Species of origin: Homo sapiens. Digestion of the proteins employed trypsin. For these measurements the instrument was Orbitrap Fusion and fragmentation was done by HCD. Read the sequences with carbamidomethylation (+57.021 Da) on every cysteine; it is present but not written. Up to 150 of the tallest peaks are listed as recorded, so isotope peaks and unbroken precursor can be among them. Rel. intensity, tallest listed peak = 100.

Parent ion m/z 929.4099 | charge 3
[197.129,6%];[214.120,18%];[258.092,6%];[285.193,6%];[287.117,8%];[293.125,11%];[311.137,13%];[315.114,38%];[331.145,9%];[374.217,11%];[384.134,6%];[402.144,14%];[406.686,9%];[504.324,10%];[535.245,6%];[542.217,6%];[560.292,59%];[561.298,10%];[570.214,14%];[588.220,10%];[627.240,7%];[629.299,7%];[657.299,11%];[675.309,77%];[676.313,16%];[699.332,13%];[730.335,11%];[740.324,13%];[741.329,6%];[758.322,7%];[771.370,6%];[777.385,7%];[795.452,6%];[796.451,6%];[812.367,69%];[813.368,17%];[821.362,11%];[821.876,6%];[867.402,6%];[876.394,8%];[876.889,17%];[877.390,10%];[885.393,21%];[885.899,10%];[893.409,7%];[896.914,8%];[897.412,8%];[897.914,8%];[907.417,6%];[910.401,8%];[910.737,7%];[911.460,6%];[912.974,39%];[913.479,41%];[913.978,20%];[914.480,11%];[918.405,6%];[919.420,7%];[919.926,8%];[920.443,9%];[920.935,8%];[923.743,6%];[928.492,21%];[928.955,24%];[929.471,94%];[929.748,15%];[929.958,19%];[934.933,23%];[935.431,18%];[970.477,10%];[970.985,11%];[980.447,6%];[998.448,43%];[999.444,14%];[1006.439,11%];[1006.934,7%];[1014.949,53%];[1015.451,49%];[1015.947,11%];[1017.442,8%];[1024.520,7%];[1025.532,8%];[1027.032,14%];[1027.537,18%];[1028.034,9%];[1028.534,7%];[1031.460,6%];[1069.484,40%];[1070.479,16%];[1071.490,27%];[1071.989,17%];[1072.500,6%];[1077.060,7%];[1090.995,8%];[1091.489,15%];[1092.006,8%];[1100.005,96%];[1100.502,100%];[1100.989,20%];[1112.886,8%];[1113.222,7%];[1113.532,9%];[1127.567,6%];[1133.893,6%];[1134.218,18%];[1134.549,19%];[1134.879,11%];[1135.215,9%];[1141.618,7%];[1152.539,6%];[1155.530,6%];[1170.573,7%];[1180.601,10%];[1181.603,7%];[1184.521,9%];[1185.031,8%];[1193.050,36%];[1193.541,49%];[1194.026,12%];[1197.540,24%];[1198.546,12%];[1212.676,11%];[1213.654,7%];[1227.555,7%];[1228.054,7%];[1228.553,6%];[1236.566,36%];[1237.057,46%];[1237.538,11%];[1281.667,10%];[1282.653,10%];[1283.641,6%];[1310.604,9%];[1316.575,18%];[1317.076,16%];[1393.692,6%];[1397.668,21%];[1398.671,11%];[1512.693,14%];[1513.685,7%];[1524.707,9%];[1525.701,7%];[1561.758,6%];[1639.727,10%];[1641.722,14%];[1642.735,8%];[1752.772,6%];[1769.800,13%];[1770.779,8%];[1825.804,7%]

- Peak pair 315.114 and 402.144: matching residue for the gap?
  Here the gap is 87.030, a match for serine (S) with its residue mass of 87.032.

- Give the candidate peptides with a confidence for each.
  GPCSWGLCVQEDSLQAWHN[Deamidated]GEAQR
Confidence in the match: 0.95

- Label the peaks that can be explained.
  PC internal (258.092), a3 (287.117), b3 (315.114), GLC internal (331.145), y3 (374.217), b4-18 (384.134), b4 (402.144), y7(2+) (406.686), y9(2+) (535.245), b5-18 (570.214), b5 (588.220), b6-18 (627.240), y6-18 (657.299), y6 (675.309), y6+i (676.313), y12(2+) (699.332), a7 (730.335), b7-18 (740.324), b7-18+i (741.329), b7 (758.322), y7 (812.367), y7+i (813.368), y14(2+) (821.362), y15-18(2+) (876.394), y15-17(2+) (876.889), y15-17(2+)+i (877.390), y15(2+) (885.393), y15(2+)+i (885.899), y23(3+) (910.401), y23(3+)+i (910.737), y16(2+) (934.933), y16(2+)+i (935.431), y8-18 (980.447), y8 (998.448), y8+i (999.444), y17-17(2+) (1006.439), y17-17(2+)+i (1006.934), y17(2+) (1014.949), y17(2+)+i (1015.451), y17(2+)+2i (1015.947), b9 (1017.442), y9 (1069.484), y9+i (1070.479), y18(2+) (1071.490), y18(2+)+i (1071.989), y18(2+)+2i (1072.500), y19-18(2+) (1090.995), y19-17(2+) (1091.489), y19(2+) (1100.005), y19(2+)+i (1100.502), y20-17(2+) (1184.521), y20-17(2+)+i (1185.031), y20(2+) (1193.050), y20(2+)+i (1193.541), y10 (1197.540), y10+i (1198.546), y21-18(2+) (1227.555), y21-18(2+)+i (1228.054), y21-18(2+)+2i (1228.553), y21(2+) (1236.566), y21(2+)+i (1237.057), y11 (1310.604), y22(2+) (1316.575), y22(2+)+i (1317.076), y12 (1397.668), y12+i (1398.671), y13 (1512.693), y13+i (1513.685), y14 (1641.722), y14+i (1642.735), y15-17 (1752.772), y15 (1769.800), b16-18 (1770.779)